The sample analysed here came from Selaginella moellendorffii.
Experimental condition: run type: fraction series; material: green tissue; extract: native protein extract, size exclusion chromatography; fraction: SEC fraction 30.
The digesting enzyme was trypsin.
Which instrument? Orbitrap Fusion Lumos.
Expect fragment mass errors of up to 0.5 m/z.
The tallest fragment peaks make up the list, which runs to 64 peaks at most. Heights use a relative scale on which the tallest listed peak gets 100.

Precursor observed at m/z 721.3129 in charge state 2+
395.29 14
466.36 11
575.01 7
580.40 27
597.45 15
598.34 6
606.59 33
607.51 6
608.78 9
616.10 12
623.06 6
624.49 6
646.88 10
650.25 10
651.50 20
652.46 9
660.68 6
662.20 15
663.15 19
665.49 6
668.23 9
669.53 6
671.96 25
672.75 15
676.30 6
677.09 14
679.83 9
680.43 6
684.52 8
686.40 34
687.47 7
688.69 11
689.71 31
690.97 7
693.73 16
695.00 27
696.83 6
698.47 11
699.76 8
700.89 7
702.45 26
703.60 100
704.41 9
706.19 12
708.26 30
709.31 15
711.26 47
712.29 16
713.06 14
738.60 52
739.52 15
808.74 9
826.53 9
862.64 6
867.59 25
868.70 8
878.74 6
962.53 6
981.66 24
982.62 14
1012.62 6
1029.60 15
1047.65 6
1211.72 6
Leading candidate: ETTENESANAGYR (0.99)
Modified residues: none
Chemical formula: C57H88N18O26
Bonds covered: 8 of 12
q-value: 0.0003
Ion assignments:
y7: 738.60
b6-H2O: 686.40
y11^2: 606.59
y5: 580.40
y8: 867.59
y9: 981.66
y6: 651.50
y7+i: 739.52
b10-H2O: 1029.60
y3: 395.29
y9+i: 982.62
y4: 466.36
y6+i: 652.46
y8+i: 868.70
b8: 862.64
y11: 1211.72
b10: 1047.65